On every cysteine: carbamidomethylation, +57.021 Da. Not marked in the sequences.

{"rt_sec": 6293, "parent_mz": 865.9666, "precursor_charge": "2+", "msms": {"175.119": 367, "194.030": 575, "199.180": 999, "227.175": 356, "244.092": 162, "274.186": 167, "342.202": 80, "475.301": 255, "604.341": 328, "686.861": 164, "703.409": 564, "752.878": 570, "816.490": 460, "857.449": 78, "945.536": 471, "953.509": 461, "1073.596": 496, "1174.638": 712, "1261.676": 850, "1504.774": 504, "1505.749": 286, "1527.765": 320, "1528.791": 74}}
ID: LIDQSTQEIVETAKR 99%
PTMs: none; Molecular formula: C73H127N21O27; Theoretical neutral mass: 1729.9210 Da; Cleavages seen: 11 of 14; Protein match: Small ribosomal subunit protein uS10 (rpsJ, Q88QN6); Organism: Pseudomonas putida; Measured neutral mass: 1729.919 Da
What each peak is:
  175.119 y1
  475.301 y4
  604.341 y5
  703.409 y6
  816.490 y7
  945.536 y8
  1073.596 y9
  1174.638 y10
  1261.676 y11
  1504.774 y13
  752.878 y13^2+
  227.175 b2
  342.202 b3
  686.861 y12-17^2+
  199.180 a2
  857.449 precursor-17^2+
  244.092 internal-DQ

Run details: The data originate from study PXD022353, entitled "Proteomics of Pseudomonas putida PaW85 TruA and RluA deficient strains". Species sampled: Pseudomonas putida KT2440. Proteins were digested with trypsin. Acquisition instrument: LTQ Orbitrap XL.